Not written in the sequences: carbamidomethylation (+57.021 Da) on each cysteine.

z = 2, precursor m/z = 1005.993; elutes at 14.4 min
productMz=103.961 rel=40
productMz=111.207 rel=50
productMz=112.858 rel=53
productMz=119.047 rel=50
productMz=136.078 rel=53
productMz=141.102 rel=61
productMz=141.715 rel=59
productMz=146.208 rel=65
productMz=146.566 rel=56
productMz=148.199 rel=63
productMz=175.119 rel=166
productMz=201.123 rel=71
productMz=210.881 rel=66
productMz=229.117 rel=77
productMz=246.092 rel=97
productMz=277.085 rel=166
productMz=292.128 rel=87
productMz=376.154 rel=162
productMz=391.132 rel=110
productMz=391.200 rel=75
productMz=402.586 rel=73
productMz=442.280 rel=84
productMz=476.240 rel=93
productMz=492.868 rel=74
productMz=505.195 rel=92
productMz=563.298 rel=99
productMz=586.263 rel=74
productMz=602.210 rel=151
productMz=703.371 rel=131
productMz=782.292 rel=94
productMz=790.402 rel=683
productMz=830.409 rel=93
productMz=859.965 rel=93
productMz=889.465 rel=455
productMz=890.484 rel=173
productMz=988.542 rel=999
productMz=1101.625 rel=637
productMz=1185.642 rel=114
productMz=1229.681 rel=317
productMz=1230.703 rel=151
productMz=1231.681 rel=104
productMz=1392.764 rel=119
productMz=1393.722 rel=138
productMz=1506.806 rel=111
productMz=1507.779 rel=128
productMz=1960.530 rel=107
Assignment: DLM(ox)ENYQIVVSNLATER, firm, 99%
Elemental formula: C85H139N23O31S; Theoretical neutral mass: 2009.9728 Da; Share of listed intensity explained: 67%; Bonds covered: 12 of 16; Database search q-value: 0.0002; Neutral mass: 2009.971 Da
Assigned peaks:
175.119,y1
476.240,y4
703.371,y6
790.402,y7
889.465,y8
988.542,y9
1101.625,y10
1229.681,y11
1392.764,y12
1506.806,y13
229.117,b2
376.154,b3
505.195,b4
782.292,b6
602.210,b5-NH3
201.123,a2
277.085,internal M(ox)E
292.128,internal YQ
136.078,Imm-Y

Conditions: Digestion protease: trypsin. Which instrument? Orbitrap Fusion Lumos.